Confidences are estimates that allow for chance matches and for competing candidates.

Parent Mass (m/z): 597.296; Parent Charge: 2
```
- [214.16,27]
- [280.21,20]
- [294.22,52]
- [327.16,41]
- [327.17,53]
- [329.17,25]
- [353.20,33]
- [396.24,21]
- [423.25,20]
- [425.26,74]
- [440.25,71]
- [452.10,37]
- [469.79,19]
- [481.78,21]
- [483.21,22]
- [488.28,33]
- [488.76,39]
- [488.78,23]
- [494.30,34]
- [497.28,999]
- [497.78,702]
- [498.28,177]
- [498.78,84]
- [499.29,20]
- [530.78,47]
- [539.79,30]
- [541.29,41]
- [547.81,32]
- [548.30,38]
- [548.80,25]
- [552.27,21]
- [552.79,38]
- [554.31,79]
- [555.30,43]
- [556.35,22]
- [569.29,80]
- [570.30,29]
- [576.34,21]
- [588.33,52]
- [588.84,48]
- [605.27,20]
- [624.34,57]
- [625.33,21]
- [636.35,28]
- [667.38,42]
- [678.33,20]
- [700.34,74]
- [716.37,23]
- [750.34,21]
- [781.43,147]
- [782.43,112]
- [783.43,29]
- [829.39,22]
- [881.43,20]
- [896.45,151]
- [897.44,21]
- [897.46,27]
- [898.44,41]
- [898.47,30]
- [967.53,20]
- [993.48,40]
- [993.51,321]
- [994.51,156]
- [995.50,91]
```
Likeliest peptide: VTPDNLEMFK
Reliability: very high, 99%
Modified residues: none; Taxon: Saccharomyces cerevisiae
Peak assignments: b3-18 at 280.21, y2 at 294.22, y3 at 425.26, y8^2 at 497.28, y9^2 at 547.81, y4 at 554.31, y5 at 667.38, y6 at 781.43, y7 at 896.45, y7 isotope at 897.44, y8 at 993.51, y8 isotope at 994.51

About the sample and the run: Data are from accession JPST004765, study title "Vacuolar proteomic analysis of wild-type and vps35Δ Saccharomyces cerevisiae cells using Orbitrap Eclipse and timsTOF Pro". This one is from Saccharomyces cerevisiae. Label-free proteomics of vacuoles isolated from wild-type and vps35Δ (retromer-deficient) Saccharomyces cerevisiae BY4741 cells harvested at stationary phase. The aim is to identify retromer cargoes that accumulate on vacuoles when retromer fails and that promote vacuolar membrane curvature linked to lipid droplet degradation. Recorded for this sample: strain: BY4741; material: isolated vacuoles; genotype: vps35 deletion; time: stationary phase. enzyme=trypsin. Fragments were measured at unit resolution, so match them within 0.5 m/z.